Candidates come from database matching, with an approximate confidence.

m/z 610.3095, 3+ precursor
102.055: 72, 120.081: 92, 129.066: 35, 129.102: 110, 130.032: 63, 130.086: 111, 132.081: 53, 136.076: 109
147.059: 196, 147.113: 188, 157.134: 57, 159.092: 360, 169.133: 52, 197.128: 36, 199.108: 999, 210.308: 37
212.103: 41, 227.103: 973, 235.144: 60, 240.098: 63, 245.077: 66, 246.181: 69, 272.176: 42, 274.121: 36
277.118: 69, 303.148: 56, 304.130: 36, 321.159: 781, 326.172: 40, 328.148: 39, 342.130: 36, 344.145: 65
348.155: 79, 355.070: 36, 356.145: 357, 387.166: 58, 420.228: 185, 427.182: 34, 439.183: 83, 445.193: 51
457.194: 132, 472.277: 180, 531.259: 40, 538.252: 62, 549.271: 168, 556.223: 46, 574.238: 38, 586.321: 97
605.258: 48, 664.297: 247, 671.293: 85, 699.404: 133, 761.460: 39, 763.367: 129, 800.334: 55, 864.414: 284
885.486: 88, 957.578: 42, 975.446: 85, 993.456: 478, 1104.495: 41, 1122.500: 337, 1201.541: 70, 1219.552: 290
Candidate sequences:
1. EQFEAPELWINPEVK [99%]
Modified residues: none | Precursor mass error: +1.3 ppm | Explained intensity: 18% | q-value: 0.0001
Peak annotations:
- 102.055: a1
- 120.081: Imm-F
- 129.102: y1-18
- 130.086: y1-17
- 147.113: y1
- 159.092: Imm-W
- 240.098: b2-18
- 246.181: y2
- 387.166: b3-18
- 472.277: y4
- 586.321: y5
- 605.258: b5
- 699.404: y6
- 885.486: y7

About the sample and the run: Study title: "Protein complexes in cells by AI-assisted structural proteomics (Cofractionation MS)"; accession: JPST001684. The sample was prepared from Bacillus subtilis subsp. subtilis str. 168. Sample conditions: strain: 168. Digestion protease: trypsin. The mass spectrometer used for acquisition was Q Exactive.